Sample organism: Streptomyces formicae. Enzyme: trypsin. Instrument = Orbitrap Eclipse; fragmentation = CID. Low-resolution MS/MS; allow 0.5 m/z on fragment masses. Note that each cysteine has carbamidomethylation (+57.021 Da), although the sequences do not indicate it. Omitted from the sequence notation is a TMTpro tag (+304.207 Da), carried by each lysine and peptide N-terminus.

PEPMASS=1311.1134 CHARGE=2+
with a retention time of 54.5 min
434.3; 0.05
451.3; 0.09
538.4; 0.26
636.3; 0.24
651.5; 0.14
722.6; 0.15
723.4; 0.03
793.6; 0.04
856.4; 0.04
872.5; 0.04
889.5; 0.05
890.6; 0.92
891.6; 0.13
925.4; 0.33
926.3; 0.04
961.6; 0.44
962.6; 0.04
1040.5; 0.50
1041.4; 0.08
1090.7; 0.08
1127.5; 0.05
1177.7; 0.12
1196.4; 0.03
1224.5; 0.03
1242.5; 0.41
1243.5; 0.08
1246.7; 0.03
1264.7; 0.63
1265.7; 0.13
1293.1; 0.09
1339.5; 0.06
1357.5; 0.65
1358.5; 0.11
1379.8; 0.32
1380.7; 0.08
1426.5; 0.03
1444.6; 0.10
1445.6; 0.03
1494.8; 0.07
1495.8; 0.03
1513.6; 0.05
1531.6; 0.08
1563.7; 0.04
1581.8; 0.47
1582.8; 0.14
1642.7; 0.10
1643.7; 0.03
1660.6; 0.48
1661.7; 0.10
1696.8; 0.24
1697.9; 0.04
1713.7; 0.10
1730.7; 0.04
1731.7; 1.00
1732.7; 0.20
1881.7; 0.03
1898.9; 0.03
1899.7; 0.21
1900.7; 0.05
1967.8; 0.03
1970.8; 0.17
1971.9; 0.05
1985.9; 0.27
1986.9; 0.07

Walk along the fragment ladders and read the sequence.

Neutral mass 2620.212 Da (precursor m/z 1311.1134, 2+).

y series, read from the C-terminus, beginning at water plus a proton (19.018):
y1 451.3: +432.3 = K(+304.21)
y2 538.4: +87.1 = S
y3 651.5: +113.1 = L/I
y4 722.6: +71.1 = A
y5 793.6: +71.0 = A
y6 890.6: +97.0 = P
y7 961.6: +71.0 = A
y8 1090.7: +129.1 = E
y9 1177.7: +87.0 = S
y10 1264.7: +87.0 = S
y11 1379.8: +115.1 = D
y12 1494.8: +115.0 = D
y13 1581.8: +87.0 = S
y14 1696.8: +115.0 = D
y16 1898.9: +202.1 = a mass that would fit A + M, or D + S, or T + T
y17 1985.9: +87.0 = S
What is left from the last y ion to MH+: 635.3 = a gap, left open

Here is the b series, read from the N-terminus and starting from a proton (1.007):
b ion 636.3: +635.3 = a gap, left open
b ion 723.4: +87.1 = S
b ion 925.4: +202.0 = a mass that would fit A + M, or D + S, or T + T
b ion 1040.5: +115.1 = D
b ion 1127.5: +87.0 = S
b ion 1242.5: +115.0 = D
b ion 1357.5: +115.0 = D
b ion 1444.6: +87.1 = S
b ion 1531.6: +87.0 = S
b ion 1660.6: +129.0 = E
b ion 1731.7: +71.1 = A
b ion 1899.7: +168.0 = a mass that would fit A + P
b ion 1970.8: +71.1 = A
Last b ion to whole peptide (MH+, less water): 632.4 = a gap, left open

These steps get as far as [635.3 Da]S[202.0 Da]DSDDSSEAPAALSK, leaving the gaps open. Leu and Ile weigh the same, so both are written L.

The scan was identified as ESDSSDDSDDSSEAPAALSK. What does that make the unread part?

(tmtpro)-ESD accounts for the 635.3 gap (calc. 635.309).
SD accounts for the 202.0 gap (calc. 202.059).
Whole peptide: calculated 2620.212 Da, measured 2620.212.

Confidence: 0.99
Labelled peaks: 451.3: y1, 538.4: y2, 636.3: b3, 651.5: y3, 722.6: y4, 723.4: b4, 793.6: y5, 872.5: y6-H2O, 890.6: y6, 891.6: y6 M+1, 925.4: b6, 926.3: b6 M+1, 961.6: y7, 962.6: y7 M+1, 1040.5: b7, 1041.4: b7 M+1, 1090.7: y8, 1127.5: b8, 1177.7: y9, 1224.5: b9-H2O, 1242.5: b9, 1243.5: b9 M+1, 1246.7: y10-H2O, 1264.7: y10, 1265.7: y10 M+1, 1339.5: b10-H2O, 1357.5: b10, 1358.5: b10 M+1, 1379.8: y11, 1380.7: y11 M+1, 1426.5: b11-H2O, 1444.6: b11, 1445.6: b11 M+1, 1494.8: y12, 1495.8: y12 M+1, 1513.6: b12-H2O, 1531.6: b12, 1563.7: y13-H2O, 1581.8: y13, 1582.8: y13 M+1, 1642.7: b13-H2O, 1643.7: b13-H2O M+1, 1660.6: b13, 1661.7: b13 M+1, 1696.8: y14, 1697.9: y14 M+1, 1713.7: b14-H2O, 1731.7: b14, 1732.7: b14 M+1, 1881.7: b16-H2O, 1898.9: y16, 1899.7: b16, 1900.7: b16 M+1, 1967.8: y17-H2O, 1970.8: b17, 1971.9: b17 M+1, 1985.9: y17, 1986.9: y17 M+1